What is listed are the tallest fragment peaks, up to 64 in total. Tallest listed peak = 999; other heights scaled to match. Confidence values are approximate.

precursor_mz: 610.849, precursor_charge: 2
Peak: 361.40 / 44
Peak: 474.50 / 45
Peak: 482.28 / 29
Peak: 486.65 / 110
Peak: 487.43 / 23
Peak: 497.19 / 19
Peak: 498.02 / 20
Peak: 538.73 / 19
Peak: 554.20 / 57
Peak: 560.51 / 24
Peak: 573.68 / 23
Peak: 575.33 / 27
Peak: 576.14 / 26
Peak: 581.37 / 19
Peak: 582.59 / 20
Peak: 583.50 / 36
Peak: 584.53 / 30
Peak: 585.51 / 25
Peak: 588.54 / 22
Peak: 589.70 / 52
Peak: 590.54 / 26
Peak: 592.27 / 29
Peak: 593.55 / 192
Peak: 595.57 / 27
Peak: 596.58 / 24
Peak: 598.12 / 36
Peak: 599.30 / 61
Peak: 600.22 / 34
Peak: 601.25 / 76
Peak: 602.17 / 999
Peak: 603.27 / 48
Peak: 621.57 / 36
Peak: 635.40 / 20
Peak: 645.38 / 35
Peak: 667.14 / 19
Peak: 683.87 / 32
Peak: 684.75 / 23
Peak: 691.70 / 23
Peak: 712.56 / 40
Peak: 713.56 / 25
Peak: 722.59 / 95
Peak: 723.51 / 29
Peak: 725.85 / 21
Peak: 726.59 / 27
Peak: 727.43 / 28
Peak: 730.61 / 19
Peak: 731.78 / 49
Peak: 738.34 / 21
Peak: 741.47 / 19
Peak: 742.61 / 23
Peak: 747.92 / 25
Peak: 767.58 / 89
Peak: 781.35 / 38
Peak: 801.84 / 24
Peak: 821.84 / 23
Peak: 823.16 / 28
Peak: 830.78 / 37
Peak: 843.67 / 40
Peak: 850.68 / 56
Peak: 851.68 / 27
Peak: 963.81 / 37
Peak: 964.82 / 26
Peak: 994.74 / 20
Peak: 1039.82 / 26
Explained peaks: [(361.40, "y3"), (474.50, "y4"), (621.57, "y5"), (722.59, "y6"), (850.68, "y7"), (963.81, "y8"), (583.50, "b5-NH3"), (843.67, "b7-NH3"), (602.17, "prec-H2O++"), (723.51, "y6 isotope"), (851.68, "y7 isotope"), (964.82, "y8 isotope")]
Best hit: QEIQTFITIK (prob. 99%)
PTMs: none; Matched intensity: 44%; Bond coverage: 6 of 9; Protein's organism: Selaginella moellendorffii; Measured neutral mass: 1219.683 Da; Order not fixed by the main ion series: Q1-E2, T8-K10

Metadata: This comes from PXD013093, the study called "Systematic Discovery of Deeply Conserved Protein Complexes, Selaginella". Source organism: Selaginella moellendorffii. Conditions of this sample: run type: fraction series; material: green tissue; extract: native protein extract, size exclusion chromatography; fraction: SEC fraction 26. The digest was prepared with trypsin. Measurements were performed with Orbitrap Fusion Lumos as the instrument. The fragment scans are low resolution (about ±0.5 m/z).